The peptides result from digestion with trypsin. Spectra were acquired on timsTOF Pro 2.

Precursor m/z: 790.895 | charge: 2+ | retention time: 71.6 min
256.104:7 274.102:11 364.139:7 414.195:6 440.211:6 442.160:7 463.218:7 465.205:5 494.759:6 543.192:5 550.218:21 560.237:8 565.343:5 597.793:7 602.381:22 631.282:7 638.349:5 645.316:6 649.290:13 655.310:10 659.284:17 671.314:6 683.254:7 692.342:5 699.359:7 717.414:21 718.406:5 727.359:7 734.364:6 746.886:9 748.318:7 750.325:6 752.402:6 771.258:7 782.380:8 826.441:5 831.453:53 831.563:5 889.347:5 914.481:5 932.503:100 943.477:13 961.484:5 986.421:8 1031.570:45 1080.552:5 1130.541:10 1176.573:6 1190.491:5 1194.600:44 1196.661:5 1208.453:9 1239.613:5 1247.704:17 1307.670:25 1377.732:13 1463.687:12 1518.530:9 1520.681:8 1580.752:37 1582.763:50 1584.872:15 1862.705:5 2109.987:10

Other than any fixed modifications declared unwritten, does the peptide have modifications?
Yes. Modification entry: dioxidation on M5.

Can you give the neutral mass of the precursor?
The expression (m/z − 1.00728) × 2 evaluates to 1579.775 Da.

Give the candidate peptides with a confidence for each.
DASLM[Dioxidation]VTNDGATILK 0.90

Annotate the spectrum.
b3: 274.102
internal SLM[Dioxidation]V: 463.218
b5: 550.218
y6: 602.381
b6-H2O: 631.282
b6: 649.290
y7: 717.414
b7: 750.325
prec-NH3 2+: 782.380
y8: 831.453
y9-H2O: 914.481
y9: 932.503
y10: 1031.570
y11-H2O: 1176.573
b12-H2O: 1190.491
y11: 1194.600
y12: 1307.670

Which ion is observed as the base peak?
The peak at m/z 932.503 is the ion y9, which here means the last 9 residues (TNDGATILK), charge 1+.